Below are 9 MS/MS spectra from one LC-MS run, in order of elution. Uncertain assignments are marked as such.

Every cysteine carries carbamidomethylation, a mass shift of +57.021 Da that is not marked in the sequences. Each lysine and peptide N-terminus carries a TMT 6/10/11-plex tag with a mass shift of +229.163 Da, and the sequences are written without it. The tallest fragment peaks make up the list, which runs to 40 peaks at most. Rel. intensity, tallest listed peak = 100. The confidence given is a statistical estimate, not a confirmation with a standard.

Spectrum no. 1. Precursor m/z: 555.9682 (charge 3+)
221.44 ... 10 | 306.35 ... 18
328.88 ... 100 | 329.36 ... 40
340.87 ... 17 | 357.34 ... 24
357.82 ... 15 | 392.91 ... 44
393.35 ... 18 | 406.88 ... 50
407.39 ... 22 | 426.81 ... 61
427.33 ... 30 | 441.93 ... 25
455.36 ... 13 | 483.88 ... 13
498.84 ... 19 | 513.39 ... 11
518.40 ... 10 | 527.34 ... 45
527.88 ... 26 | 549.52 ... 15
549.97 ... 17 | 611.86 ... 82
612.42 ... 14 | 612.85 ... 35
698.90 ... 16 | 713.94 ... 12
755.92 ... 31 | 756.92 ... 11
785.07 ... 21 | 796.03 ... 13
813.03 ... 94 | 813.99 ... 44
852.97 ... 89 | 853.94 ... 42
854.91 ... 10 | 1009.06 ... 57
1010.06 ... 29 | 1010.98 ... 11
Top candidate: RGVDGVPGSP[Oxidation]GPP[Oxidation]GR
Confidence: 85%
Matched intensity: 78%
From protein: Collagen alpha-4(IV) chain (COL4A4, P53420)
Organism: Homo sapiens
Peak identities:
ion	m/z
y4^2	221.44
y6^2	306.35
b4^2	328.88
y7-18^2	340.87
b5^2	357.34
b6^2	406.88
y9^2	426.81
y4	441.93
b7^2	455.36
b8^2	483.88
y5	498.84
b9-18^2	518.40
b9^2	527.34
p-18^3	549.97
y6	611.86
b11^2 or y13^2	612.42
y7	698.90
b5	713.94
y8	755.92
y8 iso1	756.92
a6	785.07
b6-17	796.03
b6	813.03
b6 iso1	813.99
y9	852.97
y9 iso1	853.94
y11	1009.06
y11 iso1	1010.06

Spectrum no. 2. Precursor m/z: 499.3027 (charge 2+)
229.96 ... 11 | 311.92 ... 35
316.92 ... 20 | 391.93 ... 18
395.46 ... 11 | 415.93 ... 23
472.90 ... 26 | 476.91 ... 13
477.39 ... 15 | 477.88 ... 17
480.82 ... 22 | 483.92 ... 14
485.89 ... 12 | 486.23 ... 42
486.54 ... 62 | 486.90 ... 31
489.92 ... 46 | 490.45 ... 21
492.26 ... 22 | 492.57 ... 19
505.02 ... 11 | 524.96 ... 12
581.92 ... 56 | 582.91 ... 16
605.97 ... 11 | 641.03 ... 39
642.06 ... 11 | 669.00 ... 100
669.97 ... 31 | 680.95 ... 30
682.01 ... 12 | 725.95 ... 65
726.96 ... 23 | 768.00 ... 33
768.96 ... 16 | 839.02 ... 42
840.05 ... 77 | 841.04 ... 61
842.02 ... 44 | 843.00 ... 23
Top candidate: SVGPVGPR
Confidence: 95%
Matched intensity: 38%
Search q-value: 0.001
Peak identities:
ion	m/z
b1	316.92
b2	415.93
b3	472.90
p-18^2	489.92
y5	524.96
y6	581.92
y6 iso1	582.91
b5	669.00
b5 iso1	669.97
y7	680.95
y7 iso1	682.01
b6	725.95
b6 iso1	726.96

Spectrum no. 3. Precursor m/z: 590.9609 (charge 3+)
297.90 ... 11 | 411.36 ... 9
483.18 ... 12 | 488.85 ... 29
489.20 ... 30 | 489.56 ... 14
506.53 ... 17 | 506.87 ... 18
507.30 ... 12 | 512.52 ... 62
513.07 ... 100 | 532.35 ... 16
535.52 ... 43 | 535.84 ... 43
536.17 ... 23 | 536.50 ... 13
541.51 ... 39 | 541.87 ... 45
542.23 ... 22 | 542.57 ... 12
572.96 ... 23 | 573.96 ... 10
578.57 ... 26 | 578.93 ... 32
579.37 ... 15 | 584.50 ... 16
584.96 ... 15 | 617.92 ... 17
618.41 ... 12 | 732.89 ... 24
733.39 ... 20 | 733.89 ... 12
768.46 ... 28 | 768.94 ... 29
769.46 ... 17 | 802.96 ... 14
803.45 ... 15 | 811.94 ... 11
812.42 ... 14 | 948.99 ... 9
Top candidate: MPHVQYIHTEASE
Confidence: 95%
Matched intensity: 29%
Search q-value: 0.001
From protein: Metalloproteinase inhibitor 3 (TIMP3, P35625)
Organism: Homo sapiens
Peak identities:
ion	m/z
b10^3	489.56
b11^3	513.07
y5	536.17
b12^3	542.23
p-18^3	584.96
b8^2	618.41
b10^2	733.39
b11^2	768.94
b12-18^2	803.45
b12^2	812.42

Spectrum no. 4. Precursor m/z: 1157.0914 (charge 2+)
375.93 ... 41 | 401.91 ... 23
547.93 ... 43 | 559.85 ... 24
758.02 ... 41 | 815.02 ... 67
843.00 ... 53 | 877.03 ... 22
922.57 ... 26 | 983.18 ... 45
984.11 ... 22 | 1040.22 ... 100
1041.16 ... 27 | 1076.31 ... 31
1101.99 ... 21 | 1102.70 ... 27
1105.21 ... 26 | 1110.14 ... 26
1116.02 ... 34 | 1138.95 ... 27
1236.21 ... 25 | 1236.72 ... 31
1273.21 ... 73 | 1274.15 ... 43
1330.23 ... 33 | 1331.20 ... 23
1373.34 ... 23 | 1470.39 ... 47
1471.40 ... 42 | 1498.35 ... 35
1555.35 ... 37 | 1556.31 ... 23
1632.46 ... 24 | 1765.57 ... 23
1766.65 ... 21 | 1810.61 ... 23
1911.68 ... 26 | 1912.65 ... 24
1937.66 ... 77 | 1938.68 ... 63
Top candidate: GDTGP[Oxidation]P[Oxidation]GPP[Oxidation]GYGPAGPIGDK
Confidence: 65%
Other possibilities: GDTGPP[Oxidation]GP[Oxidation]P[Oxidation]GYGPAGPIGDK, 5%
The fragments leave the site open.
Peak identities (best match):
ion	m/z
y1	375.93
b2	401.91
y3	547.93
b4	559.85
y5	758.02
y6 or a7	815.02
b7	843.00
y16^2	877.03
y8	983.18
y8 iso1	984.11
y9	1040.22
y9 iso1	1041.16
b10	1110.14
b11	1273.21
b11 iso1	1274.15
b12	1330.23
b12 iso1	1331.20
y12	1373.34
y13	1470.39
y13 iso1	1471.40
b14	1498.35
b15	1555.35
b15 iso1	1556.31
b17	1765.57
b17 iso1	1766.65
y17	1810.61
y18	1911.68
y18 iso1	1912.65
b19	1937.66
b19 iso1	1938.68

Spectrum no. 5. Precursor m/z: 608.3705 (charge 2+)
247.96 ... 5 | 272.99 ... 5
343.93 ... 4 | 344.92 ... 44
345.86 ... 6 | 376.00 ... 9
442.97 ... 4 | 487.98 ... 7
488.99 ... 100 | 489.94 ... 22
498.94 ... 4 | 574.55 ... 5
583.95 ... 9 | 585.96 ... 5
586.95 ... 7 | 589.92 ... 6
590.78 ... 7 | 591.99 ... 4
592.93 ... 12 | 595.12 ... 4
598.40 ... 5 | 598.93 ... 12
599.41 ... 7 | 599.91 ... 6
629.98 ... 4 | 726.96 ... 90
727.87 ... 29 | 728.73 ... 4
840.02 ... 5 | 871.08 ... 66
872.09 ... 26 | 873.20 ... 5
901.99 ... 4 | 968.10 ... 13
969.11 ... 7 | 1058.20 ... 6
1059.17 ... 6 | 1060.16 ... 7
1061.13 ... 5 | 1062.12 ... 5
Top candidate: DPGLN[Deamidated]LK
Confidence: 85%
Matched intensity: 71%
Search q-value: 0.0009
From protein: Carbohydrate sulfotransferase 7 (CHST7, Q9NS84)
Organism: Homo sapiens
Peak identities:
ion	m/z
b1	344.92
y1	376.00
y2	488.99
y2 iso1	489.94
b3	498.94
a4	583.95
p-18^2	598.93
b5	726.96
b5 iso1	727.87
b6	840.02
y6	871.08
y6 iso1	872.09

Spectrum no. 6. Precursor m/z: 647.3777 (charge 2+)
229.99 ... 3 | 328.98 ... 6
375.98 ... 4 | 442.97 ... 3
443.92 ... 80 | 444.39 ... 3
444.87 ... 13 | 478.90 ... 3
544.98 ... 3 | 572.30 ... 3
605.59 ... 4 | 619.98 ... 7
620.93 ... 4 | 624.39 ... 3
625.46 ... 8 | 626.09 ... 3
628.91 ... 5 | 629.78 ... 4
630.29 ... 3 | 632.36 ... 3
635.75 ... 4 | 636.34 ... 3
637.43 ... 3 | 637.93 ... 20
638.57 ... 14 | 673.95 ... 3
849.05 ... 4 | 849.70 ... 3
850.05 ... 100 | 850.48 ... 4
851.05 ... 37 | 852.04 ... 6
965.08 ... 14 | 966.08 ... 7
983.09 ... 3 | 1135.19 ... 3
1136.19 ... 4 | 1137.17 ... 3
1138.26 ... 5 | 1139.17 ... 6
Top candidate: VN[Deamidated]TELMK
Confidence: 30%
Peak identities:
ion	m/z
b1	328.98
y1	375.98
b2	443.92
b3	544.98
y3	619.98
p-18^2	637.93
b4	673.95
y5	850.05
y6	965.08
y6 iso1	966.08

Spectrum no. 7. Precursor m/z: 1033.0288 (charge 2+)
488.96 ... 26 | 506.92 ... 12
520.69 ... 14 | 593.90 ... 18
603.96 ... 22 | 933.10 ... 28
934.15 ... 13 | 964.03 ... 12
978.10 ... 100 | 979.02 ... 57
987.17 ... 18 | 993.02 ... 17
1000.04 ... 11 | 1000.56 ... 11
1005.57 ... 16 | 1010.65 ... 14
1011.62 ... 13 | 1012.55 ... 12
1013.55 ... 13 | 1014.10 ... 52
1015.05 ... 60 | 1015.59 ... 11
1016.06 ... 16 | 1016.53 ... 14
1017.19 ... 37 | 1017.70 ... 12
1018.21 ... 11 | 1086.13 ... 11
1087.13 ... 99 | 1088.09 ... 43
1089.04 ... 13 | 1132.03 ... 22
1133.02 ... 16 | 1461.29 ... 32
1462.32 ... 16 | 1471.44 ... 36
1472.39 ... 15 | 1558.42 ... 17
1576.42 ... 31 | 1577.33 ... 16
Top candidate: NYSPYYN[Deamidated]TIDDLK
Confidence: 90%
Matched intensity: 37%
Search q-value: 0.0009
From protein: Keratin, type I cytoskeletal 9 (KRT9, P35527)
Organism: Homo sapiens
Peak identities:
ion	m/z
y2 or b2-18	488.96
b2	506.92
b3	593.90
y3	603.96
y6	933.10
y6 iso1	934.15
b6-17	1000.04
b6	1017.19
b7	1132.03
b7 iso1	1133.02
b10	1461.29
b10 iso1	1462.32
y10	1471.44
y10 iso1	1472.39
y11	1558.42
b11	1576.42
b11 iso1	1577.33

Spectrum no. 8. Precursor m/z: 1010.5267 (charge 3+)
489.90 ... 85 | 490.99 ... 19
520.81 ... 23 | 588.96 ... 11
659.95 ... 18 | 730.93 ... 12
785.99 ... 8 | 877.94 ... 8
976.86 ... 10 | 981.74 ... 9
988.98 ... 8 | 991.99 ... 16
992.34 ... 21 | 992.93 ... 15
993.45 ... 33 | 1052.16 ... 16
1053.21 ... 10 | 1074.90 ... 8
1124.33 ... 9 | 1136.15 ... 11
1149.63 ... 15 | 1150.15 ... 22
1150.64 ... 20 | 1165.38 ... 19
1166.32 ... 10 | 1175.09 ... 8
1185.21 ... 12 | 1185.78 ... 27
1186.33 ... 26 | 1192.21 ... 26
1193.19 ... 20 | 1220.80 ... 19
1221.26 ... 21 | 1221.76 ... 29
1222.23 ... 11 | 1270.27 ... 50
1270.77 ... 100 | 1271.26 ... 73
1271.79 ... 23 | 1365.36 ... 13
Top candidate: QLGEAGPAVLSIDEDIGEQFAAVSLDR
Confidence: 85%
Matched intensity: 56%
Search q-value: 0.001
From protein: Laminin subunit alpha-5 (LAMA5, O15230)
Organism: Homo sapiens
Peak identities:
ion	m/z
y4	489.90
y4 iso1	490.99
y5	588.96
y6	659.95
y7	730.93
b9	1052.16
b9 iso1	1053.21
b20^2	1150.15
b10	1165.38
b10 iso1	1166.32
b21^2	1185.78
y11	1192.21
y11 iso1	1193.19
b22^2	1221.26
b23^2	1270.77
y25-18^2 or y25-17^2	1271.26
b12	1365.36

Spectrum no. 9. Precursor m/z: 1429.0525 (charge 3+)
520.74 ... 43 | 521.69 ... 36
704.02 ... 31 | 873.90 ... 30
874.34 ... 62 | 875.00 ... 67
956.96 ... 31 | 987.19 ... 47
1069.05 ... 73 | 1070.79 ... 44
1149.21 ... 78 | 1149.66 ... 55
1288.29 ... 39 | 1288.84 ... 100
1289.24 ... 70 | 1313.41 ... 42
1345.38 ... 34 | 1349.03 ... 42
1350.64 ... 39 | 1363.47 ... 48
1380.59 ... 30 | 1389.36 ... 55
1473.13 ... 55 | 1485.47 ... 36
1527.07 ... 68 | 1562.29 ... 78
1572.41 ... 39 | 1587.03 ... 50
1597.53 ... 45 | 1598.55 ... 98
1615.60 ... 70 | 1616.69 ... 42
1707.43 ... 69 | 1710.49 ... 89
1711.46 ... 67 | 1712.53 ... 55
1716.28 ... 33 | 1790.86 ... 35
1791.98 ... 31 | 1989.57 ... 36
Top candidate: DSDMDYIQTDAIINYGN[Deamidated]SGGPLVN[Deamidated]LDGEVIGINTLK
Confidence: 20%
Other possibilities: DSDMDYIQTDAIIN[Deamidated]YGNSGGPLVN[Deamidated]LDGEVIGINTLK, 15%; DSDMDYIQ[Deamidated]TDAIINYGNSGGPLVN[Deamidated]LDGEVIGINTLK, 5%; DSDMDYIQTDAIIN[Deamidated]YGN[Deamidated]SGGPLVNLDGEVIGINTLK, 5%
The fragments leave the site open.
Peak identities (best match):
ion	m/z
y4	704.02
y6	874.34
y7	987.19
b7	1069.05
y21^2	1149.21
y23^2	1288.29
b12	1597.53
y13	1615.60
y13 iso1	1616.69
b13	1710.49
b13 iso1	1711.46
b32^2	1790.86

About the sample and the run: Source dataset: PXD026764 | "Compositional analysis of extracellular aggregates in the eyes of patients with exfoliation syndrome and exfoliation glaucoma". The sample was prepared from Homo sapiens. The sample: material: lens capsule; fraction: 21% acetonitrile elution step. The protease here was trypsin. Spectra were recorded on Orbitrap Fusion using CID fragmentation. Low-resolution MS/MS; allow 0.5 m/z on fragment masses.